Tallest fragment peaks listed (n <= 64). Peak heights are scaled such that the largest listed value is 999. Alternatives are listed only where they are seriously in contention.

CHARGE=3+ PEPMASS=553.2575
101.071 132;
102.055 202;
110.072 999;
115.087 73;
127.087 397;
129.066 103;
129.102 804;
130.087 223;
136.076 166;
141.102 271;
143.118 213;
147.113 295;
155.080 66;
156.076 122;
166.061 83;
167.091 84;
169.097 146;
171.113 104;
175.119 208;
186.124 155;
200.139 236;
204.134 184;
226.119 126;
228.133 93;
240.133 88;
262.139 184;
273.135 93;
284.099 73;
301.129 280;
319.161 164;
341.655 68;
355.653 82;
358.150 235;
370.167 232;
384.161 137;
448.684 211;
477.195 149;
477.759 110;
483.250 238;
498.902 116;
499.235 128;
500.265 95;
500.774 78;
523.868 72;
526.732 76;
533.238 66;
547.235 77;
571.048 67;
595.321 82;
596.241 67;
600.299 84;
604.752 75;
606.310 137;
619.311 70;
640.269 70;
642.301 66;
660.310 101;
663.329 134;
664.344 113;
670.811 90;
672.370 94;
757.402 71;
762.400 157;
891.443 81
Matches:
- YHQSGH[Carbamidomethyl]EGVSSAVDK | very low
- [Carbamidomethyl]-YHQSGHEGVSSAVDK | very low
- YH[Carbamidomethyl]QSGHEGVSSAVDK | very low
The peaks do not settle the modification site.
Measured neutral mass: 1656.751 Da
Fragment annotation, taking the likeliest candidate: 101.07 -> immonium Q, 102.06 -> immonium E, 110.07 -> immonium H, 129.10 -> y1-H2O, 130.09 -> y1-NH3, 136.08 -> immonium Y, 147.11 -> y1, 262.14 -> y2, 273.14 -> a2, 301.13 -> b2, 384.16 -> b6++, 448.68 -> b7++, 477.20 -> b8++, 498.90 -> y14+++, 499.24 -> y14+++ iso1, 526.73 -> b9++, 604.75 -> b11-H2O++, 606.31 -> y6, 640.27 -> b12-H2O++, 670.81 -> y13-NH3++, 762.40 -> y8, 891.44 -> y9

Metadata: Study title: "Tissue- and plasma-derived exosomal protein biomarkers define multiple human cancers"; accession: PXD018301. Species in the dataset: Homo sapiens and Mus musculus. Experimental condition: strain: 4T1 (breast cancer cell line); material: exosomes from cell culture supernatant; extract: sequential ultracentrifugation, tryptic digest. The digest was prepared with trypsin. MS/MS fragmentation: HCD.